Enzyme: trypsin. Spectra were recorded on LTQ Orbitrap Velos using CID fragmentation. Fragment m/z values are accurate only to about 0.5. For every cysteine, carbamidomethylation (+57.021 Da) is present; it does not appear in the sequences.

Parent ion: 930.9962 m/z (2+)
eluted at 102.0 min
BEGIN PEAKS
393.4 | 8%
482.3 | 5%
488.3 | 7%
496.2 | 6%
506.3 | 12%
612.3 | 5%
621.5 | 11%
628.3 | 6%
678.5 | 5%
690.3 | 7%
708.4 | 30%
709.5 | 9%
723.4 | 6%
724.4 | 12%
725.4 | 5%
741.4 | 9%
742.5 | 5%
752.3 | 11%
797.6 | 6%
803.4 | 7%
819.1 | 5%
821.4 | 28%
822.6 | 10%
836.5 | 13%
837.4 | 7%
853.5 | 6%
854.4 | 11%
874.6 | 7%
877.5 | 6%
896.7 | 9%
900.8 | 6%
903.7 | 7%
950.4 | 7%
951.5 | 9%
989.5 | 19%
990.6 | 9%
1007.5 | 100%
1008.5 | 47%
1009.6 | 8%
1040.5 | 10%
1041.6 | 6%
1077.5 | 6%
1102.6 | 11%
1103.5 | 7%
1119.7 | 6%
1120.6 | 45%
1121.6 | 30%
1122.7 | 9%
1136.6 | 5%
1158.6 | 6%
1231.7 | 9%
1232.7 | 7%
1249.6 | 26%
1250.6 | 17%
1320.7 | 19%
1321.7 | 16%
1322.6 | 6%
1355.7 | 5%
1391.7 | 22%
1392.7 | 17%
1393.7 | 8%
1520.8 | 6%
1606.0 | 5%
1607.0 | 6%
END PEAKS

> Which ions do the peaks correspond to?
[(393.4, "y3"), (488.3, "y4-H2O"), (506.3, "y4"), (612.3, "b6"), (621.5, "y5"), (690.3, "y6-H2O"), (708.4, "y6"), (709.5, "y6 iso1"), (723.4, "b7-H2O"), (724.4, "b7-NH3"), (725.4, "b7-NH3 iso1"), (741.4, "b7"), (742.5, "b7 iso1"), (821.4, "y7"), (822.6, "y7 iso1"), (836.5, "b8-H2O"), (854.4, "b8"), (874.6, "y16^2+"), (950.4, "y8"), (989.5, "y9-H2O"), (990.6, "y9-H2O iso1"), (1007.5, "y9"), (1008.5, "y9 iso1"), (1040.5, "b10"), (1041.6, "b10 iso1"), (1102.6, "y10-H2O"), (1120.6, "y10"), (1121.6, "y10 iso1"), (1136.6, "b11-NH3"), (1231.7, "y11-H2O"), (1232.7, "y11-H2O iso1"), (1249.6, "y11"), (1250.6, "y11 iso1"), (1320.7, "y12"), (1321.7, "y12 iso1"), (1355.7, "b13"), (1391.7, "y13"), (1392.7, "y13 iso1"), (1520.8, "y14")]

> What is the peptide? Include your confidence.
INLEAAELGEISDIHTK(+8.01) - 99%

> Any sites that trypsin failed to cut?
Zero.

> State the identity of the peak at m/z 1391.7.
m/z 1391.7 is labelled y13, which refers to the last 13 residues (AAELGEISDIHTK), charge 1+.

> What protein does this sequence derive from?
Serine/threonine-protein kinase TBK1 (TBK1, Q9UHD2), residues 488 to 504.